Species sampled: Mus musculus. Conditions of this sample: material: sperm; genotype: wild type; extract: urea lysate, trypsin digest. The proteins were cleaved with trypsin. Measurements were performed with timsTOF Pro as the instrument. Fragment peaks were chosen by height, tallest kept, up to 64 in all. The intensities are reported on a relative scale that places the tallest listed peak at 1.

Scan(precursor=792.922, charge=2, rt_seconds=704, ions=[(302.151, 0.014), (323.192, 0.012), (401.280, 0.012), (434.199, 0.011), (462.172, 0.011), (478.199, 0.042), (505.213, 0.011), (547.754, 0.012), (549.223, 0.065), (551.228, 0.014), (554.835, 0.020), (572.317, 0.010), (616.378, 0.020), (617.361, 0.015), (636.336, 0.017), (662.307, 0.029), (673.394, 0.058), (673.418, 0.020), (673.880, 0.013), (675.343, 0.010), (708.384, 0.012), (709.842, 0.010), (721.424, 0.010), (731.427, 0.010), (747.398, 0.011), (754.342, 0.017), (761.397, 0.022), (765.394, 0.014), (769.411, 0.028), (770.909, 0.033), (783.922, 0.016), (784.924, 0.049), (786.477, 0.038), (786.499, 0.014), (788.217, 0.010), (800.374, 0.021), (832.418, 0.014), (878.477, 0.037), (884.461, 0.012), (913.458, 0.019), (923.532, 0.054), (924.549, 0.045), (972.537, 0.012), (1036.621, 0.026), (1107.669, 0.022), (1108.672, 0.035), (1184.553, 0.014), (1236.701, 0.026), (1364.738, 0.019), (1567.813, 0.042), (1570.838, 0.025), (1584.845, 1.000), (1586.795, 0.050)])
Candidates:
1) [Carbamidomethyl]-YQEALHLGSQLLR [highly likely]
Formula: C70H113N21O21 | Theoretical neutral mass: 1583.8420 Da | Bond coverage: 9 of 12 | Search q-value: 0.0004 | Organism: Mus musculus | Neutral mass: 1583.829 Da
Peaks accounted for:
  401.280 y3
  478.199 b3
  549.223 b4
  616.378 y5
  662.307 b5
  673.394 y6
  673.880 y12-H2O 2+
  783.922 p-H2O 2+
  786.477 y7
  923.532 y8
  1036.621 y9
  1107.669 y10
  1184.553 b10
  1236.701 y11
  1364.738 y12
  1584.845 p